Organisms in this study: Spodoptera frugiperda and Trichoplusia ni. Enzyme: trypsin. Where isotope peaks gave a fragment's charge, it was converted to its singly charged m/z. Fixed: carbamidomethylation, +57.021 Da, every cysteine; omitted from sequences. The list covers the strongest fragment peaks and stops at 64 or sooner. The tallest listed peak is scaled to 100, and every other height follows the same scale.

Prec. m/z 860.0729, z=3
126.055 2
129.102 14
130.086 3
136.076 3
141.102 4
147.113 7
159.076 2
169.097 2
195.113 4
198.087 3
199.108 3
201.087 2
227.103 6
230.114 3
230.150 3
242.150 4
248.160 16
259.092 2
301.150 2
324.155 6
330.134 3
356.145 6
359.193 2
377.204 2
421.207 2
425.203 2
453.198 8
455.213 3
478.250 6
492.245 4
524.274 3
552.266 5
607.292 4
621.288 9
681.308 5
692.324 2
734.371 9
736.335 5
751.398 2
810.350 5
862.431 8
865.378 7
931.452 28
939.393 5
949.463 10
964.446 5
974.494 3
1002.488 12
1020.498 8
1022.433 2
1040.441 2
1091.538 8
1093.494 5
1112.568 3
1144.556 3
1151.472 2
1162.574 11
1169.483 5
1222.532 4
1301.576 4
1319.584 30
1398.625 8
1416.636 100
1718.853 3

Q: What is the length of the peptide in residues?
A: 23 amino acid residues.

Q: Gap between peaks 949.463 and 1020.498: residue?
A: With a residue mass of 71.037, alanine (A) matches the gap of 71.035.

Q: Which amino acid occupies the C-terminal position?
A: K (lysine).

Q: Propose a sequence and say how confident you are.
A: KYEAELQSAAAPPEEVEEETETK
Certainty: very high

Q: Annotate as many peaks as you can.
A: 147.113: y1 | 248.160: y2 | 377.204: y3 | 478.250: y4 | 607.292: y5 | 736.335: y6 | 865.378: y7 | 964.446: y8 | 1093.494: y9 | 1222.532: y10 | 1319.584: y11 | 1416.636: y12 | 421.207: b3 | 492.245: b4 | 621.288: b5 | 734.371: b6 | 862.431: b7 | 949.463: b8 | 1020.498: b9 | 1091.538: b10 | 1162.574: b11 | 129.102: y1-H2O | 130.086: y1-NH3 | 230.150: y2-H2O | 359.193: y3-H2O | 1301.576: y11-H2O | 1398.625: y12-H2O | 931.452: b8-H2O | 1002.488: b9-H2O | 1144.556: b11-H2O | 141.102: internal AP-CO | 159.076: internal SA | 169.097: internal AP | 195.113: internal PP | 199.108: internal PE-CO | 201.087: internal EA | 227.103: internal PE | 230.114: internal SAA | 242.150: internal LQ | 259.092: internal EE | 301.150: internal SAAA | 324.155: internal PPE | 356.145: internal PEE | 453.198: internal PPEE | 455.213: internal PEEV | 552.266: internal PPEEV | 681.308: internal PPEEVE | 136.076: imm. Y

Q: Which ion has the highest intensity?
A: The peak at m/z 1416.636 comes from y12, that is, the last 12 residues (PPEEVEEETETK), charge 1+.